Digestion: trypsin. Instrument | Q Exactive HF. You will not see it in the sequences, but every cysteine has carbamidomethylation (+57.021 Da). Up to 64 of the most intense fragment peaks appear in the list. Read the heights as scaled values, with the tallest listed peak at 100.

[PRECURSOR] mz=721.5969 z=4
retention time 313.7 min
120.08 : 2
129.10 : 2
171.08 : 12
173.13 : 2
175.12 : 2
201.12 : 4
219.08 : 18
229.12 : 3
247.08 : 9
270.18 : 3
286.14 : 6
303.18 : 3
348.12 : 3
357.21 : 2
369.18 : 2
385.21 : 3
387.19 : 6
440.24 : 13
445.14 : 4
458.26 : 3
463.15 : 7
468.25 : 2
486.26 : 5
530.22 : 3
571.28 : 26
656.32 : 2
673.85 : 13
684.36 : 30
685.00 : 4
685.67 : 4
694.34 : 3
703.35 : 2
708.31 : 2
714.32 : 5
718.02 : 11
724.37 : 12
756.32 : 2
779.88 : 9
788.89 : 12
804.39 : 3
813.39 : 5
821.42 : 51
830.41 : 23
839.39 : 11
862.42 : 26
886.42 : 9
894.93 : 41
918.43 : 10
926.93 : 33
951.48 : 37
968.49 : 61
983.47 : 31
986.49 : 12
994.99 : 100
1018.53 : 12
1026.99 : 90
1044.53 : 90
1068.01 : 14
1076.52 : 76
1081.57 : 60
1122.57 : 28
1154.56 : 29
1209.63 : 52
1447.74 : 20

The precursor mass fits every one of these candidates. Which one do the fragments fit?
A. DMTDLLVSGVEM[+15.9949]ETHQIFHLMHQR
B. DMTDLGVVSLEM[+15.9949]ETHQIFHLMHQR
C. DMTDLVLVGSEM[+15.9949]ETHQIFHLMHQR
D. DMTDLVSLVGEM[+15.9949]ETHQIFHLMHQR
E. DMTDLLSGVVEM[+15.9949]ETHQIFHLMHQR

Answer: B, DMTDLGVVSLEM[+15.9949]ETHQIFHLMHQR. The matched b and y ions number 20 for A, 26 for B, 20 for C, 20 for D and 21 for E.

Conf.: 0.99
Fragment assignments: 994.99 [y16-CH4SO++] | 1026.99 [y16++] | 1044.53 [y17-CH4SO++] | 1076.52 [y17++] | 968.49 [y7+] | 1081.57 [y8+] | 1209.63 [y9+] | 821.42 [y6+] | 894.93 [y14-CH4SO++] | 951.48 [y15-CH4SO++] | 926.93 [y14++] | 983.47 [y15++] | 684.36 [y5+] | 1154.56 [y19++] | 1122.57 [y19-CH4SO++] | 862.42 [y13++] | 571.28 [y4+] | 830.41 [y13-CH4SO++] | 1447.74 [y11+] | 219.08 [a2+] | 1068.01 [y17-NH3++] | 440.24 [y3+] | 673.85 [y10++] | 724.37 [y11++] | 788.89 [y12++] | 718.02 [y17+++] | 918.43 [b9+] | 247.08 [b2+] | 779.88 [y12-H2O++] | 463.15 [b4+] | 387.19 [TDLG internal] | 286.14 [y4++] | 813.39 [b8-H2O+] | 201.12 [SL internal] | 685.00 [y16+++] | 445.14 [b4-H2O+] | 804.39 [y6-NH3+] | 348.12 [b3+] | 303.18 [y2+] | 385.21 [DLGV internal] | 270.18 [LGV internal] | 229.12 [DL internal] | 175.12 [y1+] | 120.08 [immonium F] | 173.13 [SL-CO internal]